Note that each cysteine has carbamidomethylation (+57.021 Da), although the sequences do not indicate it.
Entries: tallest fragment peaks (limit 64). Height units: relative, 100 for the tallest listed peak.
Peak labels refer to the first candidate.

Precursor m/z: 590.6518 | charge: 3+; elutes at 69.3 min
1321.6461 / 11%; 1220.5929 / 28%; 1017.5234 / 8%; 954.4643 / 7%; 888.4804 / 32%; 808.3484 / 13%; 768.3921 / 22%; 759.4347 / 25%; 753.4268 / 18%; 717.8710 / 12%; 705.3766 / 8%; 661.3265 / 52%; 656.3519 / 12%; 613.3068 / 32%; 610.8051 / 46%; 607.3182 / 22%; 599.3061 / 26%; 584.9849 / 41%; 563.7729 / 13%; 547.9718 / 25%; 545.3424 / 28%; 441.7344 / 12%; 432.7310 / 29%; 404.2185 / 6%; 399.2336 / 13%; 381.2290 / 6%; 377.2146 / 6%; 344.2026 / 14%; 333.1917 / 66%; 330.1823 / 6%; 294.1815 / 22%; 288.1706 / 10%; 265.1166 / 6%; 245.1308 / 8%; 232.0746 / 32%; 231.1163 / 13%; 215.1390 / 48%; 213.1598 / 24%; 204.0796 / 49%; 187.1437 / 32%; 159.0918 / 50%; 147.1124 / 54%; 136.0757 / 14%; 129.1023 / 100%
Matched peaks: 129.1023 = y1-H2O, 333.1917 = y2, 147.1124 = y1, 661.3265 = b11-NH3²⁺, 159.0918 = immonium W, 215.1390 = a2, 888.4804 = y7, 613.3068 = b10²⁺, 432.7310 = b7-H2O²⁺, 545.3424 = y4, 759.4347 = y6, 213.1598 = internal-VI, 607.3182 = b5-H2O, 753.4268 = b6, 563.7729 = b9²⁺, 399.2336 = b3, 441.7344 = b7²⁺, 1321.6461 = b11-NH3, 1017.5234 = y8, 377.2146 = b6²⁺
Match: EIRPEKEEDVIVWK, high
PTMs: none; Chemical formula: C80H128N20O25; Monoisotopic mass: 1768.9359 Da; Cleavages seen: 8 of 13; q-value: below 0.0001; Source protein: Cysteine and histidine-rich domain-containing protein 1 (chp-1, G5EEI8); Protein positions: 84-97; Measured neutral mass: 1768.934 Da; Residues whose order the peaks leave open: E1-R3, P4-K6, I11-V12

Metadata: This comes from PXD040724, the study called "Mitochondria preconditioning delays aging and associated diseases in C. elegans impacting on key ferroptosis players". Sampled organism(s): Caenorhabditis elegans. Experimental condition: material: whole worms; extract: tryptic digest of worm lysate. Digest: trypsin. Measured on Q Exactive.